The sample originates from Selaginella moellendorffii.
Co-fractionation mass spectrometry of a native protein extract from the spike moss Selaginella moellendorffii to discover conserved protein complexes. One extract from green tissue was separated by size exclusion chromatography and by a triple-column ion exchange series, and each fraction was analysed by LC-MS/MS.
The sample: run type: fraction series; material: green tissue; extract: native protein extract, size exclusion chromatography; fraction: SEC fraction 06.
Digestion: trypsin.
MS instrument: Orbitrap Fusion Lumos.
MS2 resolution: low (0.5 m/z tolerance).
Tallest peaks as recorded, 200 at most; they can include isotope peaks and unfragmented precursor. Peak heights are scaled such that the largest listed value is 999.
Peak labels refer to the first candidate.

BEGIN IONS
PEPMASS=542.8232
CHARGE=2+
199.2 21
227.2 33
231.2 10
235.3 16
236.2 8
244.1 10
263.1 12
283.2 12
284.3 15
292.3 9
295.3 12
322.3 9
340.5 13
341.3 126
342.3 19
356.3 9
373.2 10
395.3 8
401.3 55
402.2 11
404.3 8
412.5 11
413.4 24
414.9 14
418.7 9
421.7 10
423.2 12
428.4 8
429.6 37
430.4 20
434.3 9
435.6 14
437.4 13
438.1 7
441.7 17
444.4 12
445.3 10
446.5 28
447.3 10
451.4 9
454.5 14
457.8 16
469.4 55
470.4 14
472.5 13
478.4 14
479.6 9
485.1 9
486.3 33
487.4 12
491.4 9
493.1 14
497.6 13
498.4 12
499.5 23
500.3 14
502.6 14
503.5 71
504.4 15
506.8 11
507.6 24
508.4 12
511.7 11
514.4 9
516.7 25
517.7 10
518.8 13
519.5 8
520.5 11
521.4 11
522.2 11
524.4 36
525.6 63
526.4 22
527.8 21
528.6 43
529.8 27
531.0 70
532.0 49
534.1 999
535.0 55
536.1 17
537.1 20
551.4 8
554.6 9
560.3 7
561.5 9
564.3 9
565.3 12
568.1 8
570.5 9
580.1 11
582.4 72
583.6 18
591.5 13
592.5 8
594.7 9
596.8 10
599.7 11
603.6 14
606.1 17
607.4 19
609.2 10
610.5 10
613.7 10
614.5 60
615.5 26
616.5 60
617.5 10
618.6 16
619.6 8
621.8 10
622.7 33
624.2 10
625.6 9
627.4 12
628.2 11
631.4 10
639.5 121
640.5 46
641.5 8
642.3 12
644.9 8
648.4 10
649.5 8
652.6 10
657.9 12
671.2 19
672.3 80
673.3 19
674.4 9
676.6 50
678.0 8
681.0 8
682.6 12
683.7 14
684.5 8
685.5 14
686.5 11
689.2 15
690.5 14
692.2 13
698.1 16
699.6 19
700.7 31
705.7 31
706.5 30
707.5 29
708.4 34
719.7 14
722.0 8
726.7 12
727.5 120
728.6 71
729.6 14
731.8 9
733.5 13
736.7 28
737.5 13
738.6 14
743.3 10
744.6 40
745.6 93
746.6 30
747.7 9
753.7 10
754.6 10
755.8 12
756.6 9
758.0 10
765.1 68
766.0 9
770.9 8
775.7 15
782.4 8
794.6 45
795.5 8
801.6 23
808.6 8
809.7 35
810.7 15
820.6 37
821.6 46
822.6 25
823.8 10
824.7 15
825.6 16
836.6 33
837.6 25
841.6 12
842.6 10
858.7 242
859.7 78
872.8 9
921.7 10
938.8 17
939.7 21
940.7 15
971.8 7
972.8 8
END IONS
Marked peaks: 446.5 is y4 | 503.5 is y5 | 616.5 is y6 | 745.6 is y7 | 858.7 is y8 | 227.2 is b2 | 469.4 is b4 | 582.4 is b5 | 639.5 is b6 | 727.5 is y7-H2O | 534.1 is precursor-H2O(2+) | 447.3 is y4 13C | 470.4 is b4 13C | 504.4 is y5 13C | 583.6 is b5 13C | 617.5 is y6 13C | 640.5 is b6 13C | 746.6 is y7 13C | 859.7 is y8 13C
Top hit: ILLELGNANK (99%)
Mods: none
Formula: C48H85N13O15
Calculated monoisotopic mass: 1083.6288 Da
Precursor error: +2.8 ppm
Matched intensity: 39%
Measured neutral mass: 1083.632 Da
Residues whose order the peaks leave open: N7-K10